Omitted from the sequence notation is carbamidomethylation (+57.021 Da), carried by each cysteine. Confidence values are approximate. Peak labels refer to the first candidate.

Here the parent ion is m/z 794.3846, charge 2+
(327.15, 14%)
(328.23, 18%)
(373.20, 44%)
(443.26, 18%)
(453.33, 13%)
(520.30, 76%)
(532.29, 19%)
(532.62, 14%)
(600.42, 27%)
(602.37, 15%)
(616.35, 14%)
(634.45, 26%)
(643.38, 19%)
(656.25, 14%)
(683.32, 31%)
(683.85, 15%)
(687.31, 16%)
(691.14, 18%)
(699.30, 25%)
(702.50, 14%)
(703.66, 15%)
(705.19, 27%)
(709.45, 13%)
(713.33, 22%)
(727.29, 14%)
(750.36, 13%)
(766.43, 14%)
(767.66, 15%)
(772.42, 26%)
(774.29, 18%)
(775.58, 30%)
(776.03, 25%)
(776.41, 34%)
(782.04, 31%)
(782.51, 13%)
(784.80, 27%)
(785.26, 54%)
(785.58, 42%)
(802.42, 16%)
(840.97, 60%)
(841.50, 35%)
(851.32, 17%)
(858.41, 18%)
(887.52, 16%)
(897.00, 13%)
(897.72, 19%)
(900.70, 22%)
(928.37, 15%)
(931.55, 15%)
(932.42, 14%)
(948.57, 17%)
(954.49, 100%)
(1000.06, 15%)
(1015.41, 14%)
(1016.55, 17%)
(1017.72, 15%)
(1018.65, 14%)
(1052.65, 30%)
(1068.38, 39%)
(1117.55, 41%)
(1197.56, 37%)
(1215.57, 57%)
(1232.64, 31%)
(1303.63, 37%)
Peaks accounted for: 373.20: y(3) +PEK | 520.30: y(4) +F | 683.32: y(5) +Y | 954.49: y(8) +GTL | 1117.55: y(9) +Y | 1232.64: y(10) +D | 1303.63: y(11) +A | 1068.38: b(11) | 1215.57: b(12) +F | 616.35: b(7)-H2O | 774.29: b(9)-H2O | 887.52: b(10)-H2O | 1197.56: b(12)-H2O | 328.23: a(5) | 443.26: a(6) | 785.26: precursor-H2O 2+
Best candidate: GGGLADYGTLYFPEK
Confidence in the match: 99%
Formula: C74H106N16O23; Monoisotopic mass: 1586.7617 Da; Intensity explained: 39%; Cleavages seen: 7 of 14; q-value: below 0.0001; From protein: Transient receptor potential cation channel subfamily M member 2 (AB1Y20_012645, A0AB34IJ05); Protein's organism: Prymnesium parvum; Stretches of unproven order: G1-L4, G8-L10, P13-K15

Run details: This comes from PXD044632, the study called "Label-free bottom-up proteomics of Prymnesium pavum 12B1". The origin of the sample is Prymnesium parvum. The peptides result from digestion with trypsin. Instrument: Orbitrap Fusion; fragmentation: CID. Fragment masses are of low resolution, good to about 0.5 m/z.